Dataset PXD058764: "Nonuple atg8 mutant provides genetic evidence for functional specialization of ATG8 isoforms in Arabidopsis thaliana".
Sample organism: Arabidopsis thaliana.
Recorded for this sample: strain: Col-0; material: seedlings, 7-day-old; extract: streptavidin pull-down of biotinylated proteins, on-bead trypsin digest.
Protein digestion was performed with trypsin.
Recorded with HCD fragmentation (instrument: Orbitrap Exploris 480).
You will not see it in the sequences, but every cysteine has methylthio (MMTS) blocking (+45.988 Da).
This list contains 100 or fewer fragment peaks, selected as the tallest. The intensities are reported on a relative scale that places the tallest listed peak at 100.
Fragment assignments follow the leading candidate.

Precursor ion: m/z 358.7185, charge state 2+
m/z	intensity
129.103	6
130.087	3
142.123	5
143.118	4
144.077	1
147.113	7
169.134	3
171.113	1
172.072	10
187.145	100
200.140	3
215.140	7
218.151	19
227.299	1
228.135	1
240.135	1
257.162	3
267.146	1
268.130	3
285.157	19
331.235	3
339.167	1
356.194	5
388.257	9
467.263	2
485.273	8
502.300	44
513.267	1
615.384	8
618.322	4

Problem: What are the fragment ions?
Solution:
147.113: y1
218.151: y2
331.235: y3
388.257: y4
502.300: y5
615.384: y6
215.140: b2
129.103: y1-18
130.087: y1-17
200.140: y2-18
485.273: y5-17
187.145: a2
143.118: internal GL-28
144.077: internal NG-28
171.113: internal GL
172.072: internal NG
228.135: internal IN
285.157: internal ING
356.194: internal NGLA

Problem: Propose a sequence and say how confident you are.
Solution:
* TINGLAK 99%

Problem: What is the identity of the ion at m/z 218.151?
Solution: mz=218.151; ion=y2; description=the last 2 residues (AK), charge 1+